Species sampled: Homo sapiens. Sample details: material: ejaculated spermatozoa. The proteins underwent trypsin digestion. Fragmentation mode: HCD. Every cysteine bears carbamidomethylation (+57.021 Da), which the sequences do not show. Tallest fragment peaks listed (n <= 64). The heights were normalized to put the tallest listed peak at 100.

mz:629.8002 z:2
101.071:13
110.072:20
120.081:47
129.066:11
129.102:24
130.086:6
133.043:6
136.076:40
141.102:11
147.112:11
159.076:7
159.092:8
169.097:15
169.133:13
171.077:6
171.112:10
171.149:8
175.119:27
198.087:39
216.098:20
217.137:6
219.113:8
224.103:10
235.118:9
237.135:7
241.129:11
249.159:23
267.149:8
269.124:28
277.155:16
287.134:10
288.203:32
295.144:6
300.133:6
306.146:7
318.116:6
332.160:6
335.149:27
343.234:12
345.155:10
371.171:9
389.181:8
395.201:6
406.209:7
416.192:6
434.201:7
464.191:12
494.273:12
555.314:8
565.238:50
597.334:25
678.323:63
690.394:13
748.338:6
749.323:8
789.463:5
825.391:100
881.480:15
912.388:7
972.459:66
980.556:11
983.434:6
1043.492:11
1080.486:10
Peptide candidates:
1. GASAFFITECR - near certain
PTMs: only the fixed ones
Calculated mass: 1257.5812 Da
Error: +3.7 ppm
Cleavages seen: 9 of 10
Measured neutral mass: 1257.586 Da
Order not shown by the fragments: G1-A2
Matched peaks:
101.071:13 = a2
110.072:20 = none
120.081:47 = immonium F
129.066:11 = b2
129.102:24 = none
130.086:6 = none
133.043:6 = immonium C(cam)
136.076:40 = none
141.102:11 = none
147.112:11 = none
159.076:7 = AS internal
159.092:8 = none
169.097:15 = none
169.133:13 = none
171.077:6 = none
171.112:10 = none
171.149:8 = none
175.119:27 = y1
198.087:39 = b3-H2O
216.098:20 = b3
217.137:6 = none
219.113:8 = AF internal
224.103:10 = none
235.118:9 = none
237.135:7 = none
241.129:11 = none
249.159:23 = none
267.149:8 = FF-CO internal
269.124:28 = b4-H2O
277.155:16 = none
287.134:10 = b4
288.203:32 = none
295.144:6 = FF internal
300.133:6 = none
306.146:7 = SAF internal
318.116:6 = none
332.160:6 = none
335.149:27 = y2
343.234:12 = none
345.155:10 = none
371.171:9 = none
389.181:8 = none
395.201:6 = none
406.209:7 = a5
416.192:6 = b5-H2O
434.201:7 = b5
464.191:12 = y3
494.273:12 = none
555.314:8 = none
565.238:50 = y4
597.334:25 = none
678.323:63 = y5
690.394:13 = none
748.338:6 = none
749.323:8 = none
789.463:5 = none
825.391:100 = y6
881.480:15 = none
912.388:7 = none
972.459:66 = y7
980.556:11 = none
983.434:6 = none
1043.492:11 = y8
1080.486:10 = none